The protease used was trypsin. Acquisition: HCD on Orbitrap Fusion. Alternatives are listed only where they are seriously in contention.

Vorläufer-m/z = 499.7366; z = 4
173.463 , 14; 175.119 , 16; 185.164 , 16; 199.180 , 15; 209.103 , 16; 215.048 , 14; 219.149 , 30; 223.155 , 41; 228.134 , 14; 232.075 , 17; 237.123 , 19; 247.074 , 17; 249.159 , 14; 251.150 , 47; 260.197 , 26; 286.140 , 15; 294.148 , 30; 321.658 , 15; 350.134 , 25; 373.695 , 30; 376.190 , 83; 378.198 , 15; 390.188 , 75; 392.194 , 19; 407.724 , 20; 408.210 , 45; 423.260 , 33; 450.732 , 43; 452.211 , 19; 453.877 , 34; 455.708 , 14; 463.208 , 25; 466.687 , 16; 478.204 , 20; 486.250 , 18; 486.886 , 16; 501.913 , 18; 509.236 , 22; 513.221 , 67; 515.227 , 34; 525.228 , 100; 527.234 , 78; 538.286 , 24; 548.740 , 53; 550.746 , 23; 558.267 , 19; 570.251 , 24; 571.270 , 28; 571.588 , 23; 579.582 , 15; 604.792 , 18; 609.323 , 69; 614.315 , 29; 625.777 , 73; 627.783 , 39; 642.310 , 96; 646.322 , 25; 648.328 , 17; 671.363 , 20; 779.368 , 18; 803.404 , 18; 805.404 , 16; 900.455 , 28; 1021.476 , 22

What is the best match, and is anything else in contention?
NRHYAHMDAPGHADYIK (99%)

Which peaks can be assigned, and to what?
  209.103 int. AH
  247.074 int. MD
  260.197 y2
  286.140 b4 2+
  321.658 b5 2+
  350.134 int. ADY
  373.695 y6 2+
  390.188 b6 2+
  408.210 b3
  423.260 y3
  450.732 y8 2+
  452.211 y12 3+
  455.708 b7 2+
  463.208 b12 3+
  478.204 int. PGHAD
  486.250 y9 2+
  486.886 b13 3+
  513.221 b8 2+
  525.228 b14 3+
  538.286 y4
  548.740 b9 2+
  571.270 b4
  579.582 b15 3+
  609.323 y5
  614.315 a5
  625.777 b11 2+
  642.310 b5
  779.368 b6
  803.404 y7
  900.455 y8

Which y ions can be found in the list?
y2, y3, y4, y5, y6, y7, y8, y9 and y12.

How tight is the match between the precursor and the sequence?
With a calculated m/z of 499.7365, the error comes to +0.2 ppm.